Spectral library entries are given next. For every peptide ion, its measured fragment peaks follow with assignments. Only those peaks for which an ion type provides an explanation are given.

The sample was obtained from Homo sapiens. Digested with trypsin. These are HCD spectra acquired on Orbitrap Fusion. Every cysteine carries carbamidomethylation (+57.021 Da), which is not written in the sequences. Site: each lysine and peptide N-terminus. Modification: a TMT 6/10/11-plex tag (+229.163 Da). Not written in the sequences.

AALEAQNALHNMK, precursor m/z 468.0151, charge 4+
158.09 6 int(NA-CO)
186.09 5 int(NA)
200.10 9 int(AQ)
223.15 3 int(LH-CO)
230.17 23 whole tag
243.11 4 int(QN)
251.15 8 int(LH)
252.11 9 int(HN)
273.21 5 a1
301.21 21 b1
314.14 8 int(AQN)
322.18 3 int(ALH)
344.25 15 a2
371.20 6 y4-NH3 2+
372.24 100 b2
376.27 28 y1
379.71 29 y4 2+
385.18 3 int(AQNA)
457.33 13 a3
471.77 5 y6 2+
485.33 73 b3
507.32 31 y2
520.28 3 y7-NH3 2+
528.79 6 y7 2+
529.30 6 y7 2+ 13C
584.31 15 y8-NH3 2+
586.38 11 a4
604.33 7 y3-NH3
614.37 62 b4
619.83 3 y9-NH3 2+
621.36 55 y3
628.34 4 y9 2+
685.41 10 b5
758.41 30 y4
871.50 4 y5
Match probability: 99%

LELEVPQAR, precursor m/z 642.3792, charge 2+
158.09 14 y1-NH3
175.12 76 y1
229.13 5 y2-NH3
230.17 100 whole tag
297.16 6 int(PQA)
315.26 14 a1
343.25 9 b1
444.30 6 a2
454.24 14 y4-NH3
471.27 11 y4
472.30 16 b2
570.33 14 y5
585.38 10 b3
686.43 8 a4
714.42 49 b4
812.47 13 y7
813.49 30 b5
941.50 9 y8
Match probability: 99%

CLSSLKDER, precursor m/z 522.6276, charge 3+
158.09 5 y1-NH3
175.12 36 y1
230.17 27 whole tag
286.15 5 y2-H2O
287.13 7 y2-NH3
304.16 100 y2
362.21 5 a1
390.20 15 b1
475.29 4 a2
503.28 7 b2
516.62 3 precursor-H2O 3+
574.35 10 b6 2+
588.84 3 y8 2+
589.34 4 y8 2+ 13C
590.32 7 b3
631.86 60 b7 2+
677.35 9 b4
759.42 2 y4-NH3
790.43 4 b5
1063.59 3 y7
Match probability: 99%